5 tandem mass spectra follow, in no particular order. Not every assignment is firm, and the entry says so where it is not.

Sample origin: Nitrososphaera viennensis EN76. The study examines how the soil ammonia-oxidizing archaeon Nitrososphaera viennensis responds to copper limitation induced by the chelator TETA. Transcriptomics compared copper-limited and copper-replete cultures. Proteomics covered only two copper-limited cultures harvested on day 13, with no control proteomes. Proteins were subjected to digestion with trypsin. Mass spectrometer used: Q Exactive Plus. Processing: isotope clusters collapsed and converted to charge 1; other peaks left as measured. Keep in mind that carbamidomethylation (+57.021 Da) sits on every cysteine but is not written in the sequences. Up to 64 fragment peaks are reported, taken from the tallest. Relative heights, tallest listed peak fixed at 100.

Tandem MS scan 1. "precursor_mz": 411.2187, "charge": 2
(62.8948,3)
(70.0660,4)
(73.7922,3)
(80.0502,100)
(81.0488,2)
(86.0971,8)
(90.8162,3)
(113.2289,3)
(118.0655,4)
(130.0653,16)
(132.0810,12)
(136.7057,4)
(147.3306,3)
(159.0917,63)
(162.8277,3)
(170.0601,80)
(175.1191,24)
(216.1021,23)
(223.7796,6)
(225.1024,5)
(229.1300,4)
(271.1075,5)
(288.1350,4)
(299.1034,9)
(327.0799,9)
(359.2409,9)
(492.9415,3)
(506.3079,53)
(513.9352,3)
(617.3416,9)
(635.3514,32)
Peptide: no reliable match

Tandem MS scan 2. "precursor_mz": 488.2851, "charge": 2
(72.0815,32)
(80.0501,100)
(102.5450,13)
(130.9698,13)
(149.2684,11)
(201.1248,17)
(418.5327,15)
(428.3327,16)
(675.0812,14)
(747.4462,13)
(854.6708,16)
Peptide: VESFLRPK - 60%
Peaks accounted for: y6+ (747.4462) | a2+ (201.1248) | imm V (72.0815)

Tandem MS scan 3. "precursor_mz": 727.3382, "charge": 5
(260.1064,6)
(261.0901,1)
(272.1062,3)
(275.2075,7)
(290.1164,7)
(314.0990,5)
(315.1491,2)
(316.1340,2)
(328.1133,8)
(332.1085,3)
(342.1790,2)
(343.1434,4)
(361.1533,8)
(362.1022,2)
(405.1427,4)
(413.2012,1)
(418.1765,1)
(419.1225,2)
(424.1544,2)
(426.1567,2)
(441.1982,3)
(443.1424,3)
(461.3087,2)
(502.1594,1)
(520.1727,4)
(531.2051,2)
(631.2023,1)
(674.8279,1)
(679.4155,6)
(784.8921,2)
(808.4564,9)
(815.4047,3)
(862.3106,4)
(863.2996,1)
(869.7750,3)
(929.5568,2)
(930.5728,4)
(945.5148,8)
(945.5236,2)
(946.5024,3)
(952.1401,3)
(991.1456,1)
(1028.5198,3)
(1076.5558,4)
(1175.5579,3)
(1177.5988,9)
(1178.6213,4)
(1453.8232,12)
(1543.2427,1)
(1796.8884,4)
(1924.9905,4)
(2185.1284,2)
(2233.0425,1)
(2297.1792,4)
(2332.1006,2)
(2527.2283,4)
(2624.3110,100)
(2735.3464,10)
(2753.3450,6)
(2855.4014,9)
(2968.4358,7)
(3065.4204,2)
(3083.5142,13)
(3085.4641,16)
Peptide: unidentified

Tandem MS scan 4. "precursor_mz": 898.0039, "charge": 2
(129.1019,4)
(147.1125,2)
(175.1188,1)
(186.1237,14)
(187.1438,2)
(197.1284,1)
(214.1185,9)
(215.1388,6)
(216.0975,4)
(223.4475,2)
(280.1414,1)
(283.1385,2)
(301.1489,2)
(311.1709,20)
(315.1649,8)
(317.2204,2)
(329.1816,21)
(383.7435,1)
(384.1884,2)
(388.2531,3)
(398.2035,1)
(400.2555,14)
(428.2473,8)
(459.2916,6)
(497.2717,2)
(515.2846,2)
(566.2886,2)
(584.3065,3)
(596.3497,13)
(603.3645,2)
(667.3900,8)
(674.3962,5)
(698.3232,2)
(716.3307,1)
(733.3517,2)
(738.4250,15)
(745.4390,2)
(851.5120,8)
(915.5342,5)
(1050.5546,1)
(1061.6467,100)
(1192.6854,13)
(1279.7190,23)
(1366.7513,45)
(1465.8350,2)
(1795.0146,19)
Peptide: unknown

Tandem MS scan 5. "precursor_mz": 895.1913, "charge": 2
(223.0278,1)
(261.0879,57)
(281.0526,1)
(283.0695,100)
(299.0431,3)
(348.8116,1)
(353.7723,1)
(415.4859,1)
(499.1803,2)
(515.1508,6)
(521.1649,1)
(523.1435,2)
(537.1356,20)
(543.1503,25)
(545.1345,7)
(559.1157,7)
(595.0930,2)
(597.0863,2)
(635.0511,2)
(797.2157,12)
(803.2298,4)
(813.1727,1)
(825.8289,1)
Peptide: unidentified